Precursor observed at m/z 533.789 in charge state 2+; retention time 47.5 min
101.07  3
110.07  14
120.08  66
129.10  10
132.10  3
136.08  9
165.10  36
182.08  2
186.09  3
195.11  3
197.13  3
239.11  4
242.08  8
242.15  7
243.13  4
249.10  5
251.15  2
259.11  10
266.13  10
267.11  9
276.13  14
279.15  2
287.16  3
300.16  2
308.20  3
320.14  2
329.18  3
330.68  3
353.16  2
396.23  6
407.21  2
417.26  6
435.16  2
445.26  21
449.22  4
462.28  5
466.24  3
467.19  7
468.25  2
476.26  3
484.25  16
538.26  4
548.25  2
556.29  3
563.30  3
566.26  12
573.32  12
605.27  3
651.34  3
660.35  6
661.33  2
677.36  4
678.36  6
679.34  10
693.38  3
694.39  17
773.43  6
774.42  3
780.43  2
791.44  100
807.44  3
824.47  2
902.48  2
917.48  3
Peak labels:
101.07  imm Q
110.07  imm H
120.08  imm F
132.10  y1+
195.11  int(PP)
251.15  int(IH)
259.11  b2-NH3+
266.13  int(HQ)
276.13  b2+
308.20  int(PPI)
329.18  y3-H2O+
353.16  int(HQS)
396.23  y7++
445.26  int(PPIH)
466.24  y4-H2O+
476.26  int(PIHQ)
484.25  y4+
563.30  int(PIHQS)
573.32  int(PPIHQ)
660.35  int(PPIHQS)
677.36  y6-NH3+
694.39  y6+
773.43  y7-H2O+
774.42  y7-NH3+
791.44  y7+
902.48  y8-NH3+
Top candidate: FQPPIHQSL
Confidence: very likely, 95%
Modified residues: none | Chemical formula: C50H75N13O13 | Intensity explained: 63% | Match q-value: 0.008 | Residues whose order the peaks leave open: F1-Q2, P4-I5, H6-S8

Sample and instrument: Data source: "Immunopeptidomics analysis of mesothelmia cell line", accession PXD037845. Source species: Homo sapiens. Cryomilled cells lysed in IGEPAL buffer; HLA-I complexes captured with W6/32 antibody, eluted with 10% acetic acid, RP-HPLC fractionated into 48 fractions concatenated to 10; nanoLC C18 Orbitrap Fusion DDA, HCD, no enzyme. Digestion: none; peptides measured without protease treatment. Tandem mass spectra were obtained on Orbitrap Fusion.